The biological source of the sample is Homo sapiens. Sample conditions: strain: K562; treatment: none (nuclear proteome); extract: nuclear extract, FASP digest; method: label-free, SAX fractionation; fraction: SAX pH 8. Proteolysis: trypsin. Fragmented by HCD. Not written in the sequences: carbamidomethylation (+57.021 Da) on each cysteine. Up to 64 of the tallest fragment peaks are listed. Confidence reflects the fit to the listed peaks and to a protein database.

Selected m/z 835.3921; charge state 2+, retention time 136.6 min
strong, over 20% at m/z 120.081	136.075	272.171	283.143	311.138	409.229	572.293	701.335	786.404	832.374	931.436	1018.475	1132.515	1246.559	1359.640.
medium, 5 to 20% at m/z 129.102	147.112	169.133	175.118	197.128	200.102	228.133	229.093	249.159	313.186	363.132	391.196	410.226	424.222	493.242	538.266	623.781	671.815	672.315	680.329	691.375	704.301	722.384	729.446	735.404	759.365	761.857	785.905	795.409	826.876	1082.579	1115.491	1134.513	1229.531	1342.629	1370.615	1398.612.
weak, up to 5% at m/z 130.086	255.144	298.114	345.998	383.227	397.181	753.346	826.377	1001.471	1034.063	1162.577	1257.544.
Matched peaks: 175.118 (y1 +R) | 272.171 (y2 +P) | 409.229 (y3 +H) | 572.293 (y4 +Y) | 701.335 (y5 +E) | 832.374 (y6 +M) | 931.436 (y7 +V) | 1018.475 (y8 +S) | 1132.515 (y9 +N) | 1246.559 (y10 +N) | 623.781 (y10^2) | 1359.640 (y11 +L) | 680.329 (y11^2) | 761.857 (y12^2 +Y) | 311.138 (b2 +FY) | 424.222 (b3 +L) | 538.266 (b4 +N) | 1398.612 (b11) | 255.144 (y2-NH3) | 1115.491 (y9-NH3) | 1229.531 (y10-NH3) | 1342.629 (y11-NH3) | 671.815 (y11-NH3^2) | 753.346 (y12-NH3^2) | 283.143 (a2) | 1370.615 (a11) | 826.876 (precursor-NH3^2) | 228.133 (int. LN) | 229.093 (int. NN) | 391.196 (int. YLN) | 120.081 (immonium F) | 136.075 (immonium Y) | 672.315 (y11-NH3^2 iso1)
Proposed peptide: FYLNNSVMEYHPR - very strong, 99%
Chemical formula: C76H108N20O21S
Calculated monoisotopic mass: 1668.7719 Da
Precursor mass error: -1.3 ppm
Explained intensity: 79%
Cleavages seen: 12 of 12
From protein: Cyclin-H (CCNH, P51946)